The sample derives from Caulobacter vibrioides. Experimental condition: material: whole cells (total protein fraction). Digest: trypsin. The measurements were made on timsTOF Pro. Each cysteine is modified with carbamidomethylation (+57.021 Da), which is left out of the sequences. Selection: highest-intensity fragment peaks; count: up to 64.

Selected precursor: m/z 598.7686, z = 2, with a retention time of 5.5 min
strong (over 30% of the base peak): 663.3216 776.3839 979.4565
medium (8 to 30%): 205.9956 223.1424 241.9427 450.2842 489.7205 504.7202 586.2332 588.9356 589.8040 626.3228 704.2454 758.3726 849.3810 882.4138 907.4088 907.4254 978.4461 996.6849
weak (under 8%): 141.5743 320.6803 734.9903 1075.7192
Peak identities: [(776.3839, "y6"), (907.4254, "y7"), (758.3726, "y6-H2O"), (978.4461, "y8")]
Proposed peptide: SMAMNEEEKK
ID confidence: 0.90
Formula: C47H81N13O19S2 | Monoisotopic mass: 1195.5213 Da | Error: +1.1 ppm | Bond coverage: 3 of 9 | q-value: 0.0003 | Organism: Caulobacter vibrioides | Order not shown by the fragments: S1-M2, N5-K10